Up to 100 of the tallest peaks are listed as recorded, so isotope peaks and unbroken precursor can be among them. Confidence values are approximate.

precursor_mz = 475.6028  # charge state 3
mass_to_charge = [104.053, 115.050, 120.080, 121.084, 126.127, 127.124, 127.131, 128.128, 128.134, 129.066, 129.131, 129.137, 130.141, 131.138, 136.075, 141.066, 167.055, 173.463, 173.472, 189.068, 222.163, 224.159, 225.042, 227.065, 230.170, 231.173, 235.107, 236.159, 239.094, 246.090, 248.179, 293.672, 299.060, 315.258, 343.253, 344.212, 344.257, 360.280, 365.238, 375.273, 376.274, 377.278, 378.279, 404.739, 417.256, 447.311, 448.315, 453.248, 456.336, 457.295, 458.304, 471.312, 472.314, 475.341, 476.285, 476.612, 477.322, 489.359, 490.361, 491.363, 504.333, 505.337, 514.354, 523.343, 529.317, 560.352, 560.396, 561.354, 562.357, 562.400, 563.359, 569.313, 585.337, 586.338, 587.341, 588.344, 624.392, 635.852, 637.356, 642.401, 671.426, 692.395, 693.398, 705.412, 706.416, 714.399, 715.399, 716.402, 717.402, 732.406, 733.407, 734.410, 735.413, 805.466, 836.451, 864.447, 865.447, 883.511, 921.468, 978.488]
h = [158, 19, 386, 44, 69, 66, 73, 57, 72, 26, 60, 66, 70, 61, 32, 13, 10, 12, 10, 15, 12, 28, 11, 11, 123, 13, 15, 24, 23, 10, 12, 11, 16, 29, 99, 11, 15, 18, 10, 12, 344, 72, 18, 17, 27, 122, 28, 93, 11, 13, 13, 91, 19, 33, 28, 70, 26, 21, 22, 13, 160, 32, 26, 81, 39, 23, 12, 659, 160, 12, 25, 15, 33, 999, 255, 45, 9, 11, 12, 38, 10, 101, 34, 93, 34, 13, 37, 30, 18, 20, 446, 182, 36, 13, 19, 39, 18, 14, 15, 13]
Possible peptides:
1) [TMT6plex]-IQDFMGGAK[TMT6plex]	0.99
PTMs: a TMT 6/10/11-plex tag on the N-terminus and a TMT 6/10/11-plex tag on K9; Formula: C58[13C]8H107N13[15N]2O17S; Explained intensity: 85%; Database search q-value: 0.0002; Source protein: Crh-like protein (CTHT_0040700, G0SA20); Species: Chaetomium thermophilum; Precursor neutral mass: 1423.787 Da; Order taken from the database: none
Peak labels:
  586.34 b3
  561.35 y4
  733.41 b4
  120.08 immonium F
  376.27 y1
  587.34 b3 M+1
  734.41 b4 M+1
  504.33 y3
  562.36 y4 M+1
  104.05 immonium M
  230.17 cleaved tag
  447.31 y2
  692.40 y5
  343.25 b1
  705.41 a4
  471.31 b2
  127.13 reporter ion
  128.13 reporter ion
  377.28 y1 M+1
  130.14 reporter ion
  126.13 reporter ion
  127.12 reporter ion
  129.14 reporter ion
  131.14 reporter ion
  129.13 reporter ion
  128.13 reporter ion
  588.34 b3 M+2
  121.08 immonium F M+1
  864.45 b5
  715.40 b4-H2O
  735.41 b4 M+2
  706.42 a4 M+1
  693.40 y5 M+1
  505.34 y3 M+1
  716.40 b4-H2O M+1
  315.26 a1
  224.16 y2++
  448.32 y2 M+1
  129.07 int GA
  563.36 y4 M+2
  472.31 b2 M+1
  115.05 int GG
  836.45 a5
  865.45 b5 M+1
  717.40 b4-H2O M+2
  378.28 y1 M+2
  344.26 b1 M+1
  569.31 b3-NH3
  921.47 b6
  189.07 int MG
  231.17 cleaved tag M+1
  978.49 b7
  246.09 int MGG

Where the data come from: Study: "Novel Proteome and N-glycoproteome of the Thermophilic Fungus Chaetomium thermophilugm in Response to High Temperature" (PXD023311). This one is from Thermochaetoides thermophila. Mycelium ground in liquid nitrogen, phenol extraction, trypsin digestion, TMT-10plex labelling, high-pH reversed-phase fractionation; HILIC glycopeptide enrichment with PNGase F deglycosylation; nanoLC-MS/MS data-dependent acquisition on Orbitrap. Experimental condition: strain: CGMCC 3.17990; material: mycelium; medium: CCM medium; time: 3 days growth; temperature: 30, 50 and 55 °C mixed in one TMT set; fraction: 14. Digest: trypsin. Precursors were fragmented using HCD; instrument: Q Exactive Plus.